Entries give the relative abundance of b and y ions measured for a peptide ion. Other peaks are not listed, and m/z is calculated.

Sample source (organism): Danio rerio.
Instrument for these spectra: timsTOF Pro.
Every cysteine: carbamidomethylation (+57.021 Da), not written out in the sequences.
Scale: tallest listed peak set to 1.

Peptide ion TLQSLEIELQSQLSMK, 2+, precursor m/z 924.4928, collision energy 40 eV
215.139/1.00 [b2]
278.153/0.81 [y2]
343.198/0.88 [b3]
365.185/0.69 [y3]
430.230/0.75 [b4]
478.269/0.39 [y4]
543.314/0.68 [b5]
606.328/0.53 [y5]
672.356/0.19 [b6]
693.360/0.41 [y6]
785.440/0.88 [b7]
821.419/0.44 [y7]
914.483/0.61 [b8]
934.503/0.15 [y8]
1063.545/0.42 [y9]
1176.629/0.34 [y10]
1305.672/0.39 [y11]

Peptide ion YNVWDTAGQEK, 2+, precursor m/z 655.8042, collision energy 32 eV
276.155/0.11 [y2]
278.114/0.55 [b2]
377.182/0.21 [b3]
404.214/0.05 [y3]
461.235/1.00 [y4]
532.273/0.10 [y5]
563.261/0.05 [b4]
633.320/0.09 [y6]
678.288/0.23 [b5]
748.347/0.04 [y7]
850.373/0.09 [b7]
934.427/0.44 [y8]
1033.495/0.14 [y9]
1147.538/0.04 [y10]

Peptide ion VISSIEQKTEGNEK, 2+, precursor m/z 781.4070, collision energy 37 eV
213.160/0.55 [b2]
276.155/0.28 [y2]
300.192/0.38 [b3]
387.224/0.45 [b4]
390.198/0.15 [y3]
447.220/0.49 [y4]
500.308/0.17 [b5]
576.262/0.42 [y5]
629.350/0.54 [b6]
677.310/0.94 [y6]
757.409/0.27 [b7]
805.405/1.00 [y7]
885.504/0.15 [b8]
933.464/0.35 [y8]
986.552/0.08 [b9]
1062.506/0.06 [y9]
1115.594/0.30 [b10]
1172.616/0.14 [b11]
1175.590/0.27 [y10]
1262.622/0.14 [y11]
1286.659/0.19 [b12]
1349.654/0.27 [y12]

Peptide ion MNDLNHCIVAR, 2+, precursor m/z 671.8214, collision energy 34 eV
246.091/0.28 [b2]
246.156/0.28 [y2]
345.224/0.25 [y3]
361.118/1.00 [b3]
458.309/0.64 [y4]
474.202/0.20 [b4]
588.245/0.17 [b5]
618.339/0.54 [y5]
725.304/0.26 [b6]
755.398/0.29 [y6]
869.441/0.64 [y7]
885.334/0.19 [b7]
982.525/0.34 [y8]
998.418/0.05 [b8]
1097.487/0.05 [b9]
1097.552/0.26 [y9]
1211.595/0.05 [y10]